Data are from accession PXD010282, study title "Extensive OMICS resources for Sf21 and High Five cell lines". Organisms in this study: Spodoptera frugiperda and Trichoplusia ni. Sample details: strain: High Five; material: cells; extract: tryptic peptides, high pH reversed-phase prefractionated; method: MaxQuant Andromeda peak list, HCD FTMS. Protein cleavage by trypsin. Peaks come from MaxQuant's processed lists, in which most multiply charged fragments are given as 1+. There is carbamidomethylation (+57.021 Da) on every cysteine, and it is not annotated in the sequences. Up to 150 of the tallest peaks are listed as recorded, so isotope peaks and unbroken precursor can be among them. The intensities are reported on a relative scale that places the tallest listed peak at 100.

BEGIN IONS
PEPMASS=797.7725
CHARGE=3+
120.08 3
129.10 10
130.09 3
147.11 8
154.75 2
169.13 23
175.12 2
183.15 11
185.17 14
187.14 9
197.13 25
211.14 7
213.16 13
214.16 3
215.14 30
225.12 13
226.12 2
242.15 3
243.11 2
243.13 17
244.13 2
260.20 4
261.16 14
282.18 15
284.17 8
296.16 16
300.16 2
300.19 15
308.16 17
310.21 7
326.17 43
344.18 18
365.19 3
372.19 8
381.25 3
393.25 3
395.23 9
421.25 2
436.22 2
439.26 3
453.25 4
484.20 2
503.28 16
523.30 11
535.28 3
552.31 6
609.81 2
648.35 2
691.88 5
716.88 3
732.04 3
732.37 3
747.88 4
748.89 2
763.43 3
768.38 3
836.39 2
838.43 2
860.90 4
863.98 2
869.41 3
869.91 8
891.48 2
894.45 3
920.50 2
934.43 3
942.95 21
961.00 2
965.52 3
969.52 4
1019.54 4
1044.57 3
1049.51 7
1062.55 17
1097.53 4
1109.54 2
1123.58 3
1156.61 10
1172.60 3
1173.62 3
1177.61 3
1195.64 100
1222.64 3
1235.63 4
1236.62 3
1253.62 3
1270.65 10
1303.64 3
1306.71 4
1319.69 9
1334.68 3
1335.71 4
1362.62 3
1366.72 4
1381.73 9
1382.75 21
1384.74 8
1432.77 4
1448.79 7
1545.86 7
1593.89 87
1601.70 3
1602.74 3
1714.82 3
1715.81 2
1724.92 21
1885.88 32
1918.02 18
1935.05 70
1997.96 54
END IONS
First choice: ELTLPLGNAVINHQQFILENK, firm
Monoisotopic mass: 2390.2958 Da
Precursor error: -0.1 ppm
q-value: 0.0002
Observed mass: 2390.296 Da
Residues whose order the peaks leave open: E1-L2, P5-L6, G7-I11, F16-I17, L18-E19
What each peak is: 1935.05 (y(17)+), 326.17 (b(3)-H2O+), 215.14 (a(2)+), 1724.92 (y(15)+), 1918.02 (y(17)-NH3+), 344.18 (b(3)+), 243.13 (b(2)+), 503.28 (y(4)+), 261.16 (y(2)+), 225.12 (b(2)-H2O+), 1156.61 (y(9)+), 129.10 (y(1)-H2O+), 1270.65 (y(10)+), 147.11 (y(1)+), 372.19 (y(3)-H2O+), 552.31 (int. PLGNAV), 453.25 (int. PLGNA), 1366.72 (y(11)-NH3+), 1019.54 (y(8)+), 381.25 (int. LPLG), 120.08 (imm(F)), 763.43 (y(6)+), 130.09 (y(1)-NH3+), 1253.62 (y(10)-NH3+), 365.19 (int. INH), 439.26 (b(4)-H2O+), 243.11 (int. GNA), 244.13 (y(2)-NH3+), 891.48 (y(7)+)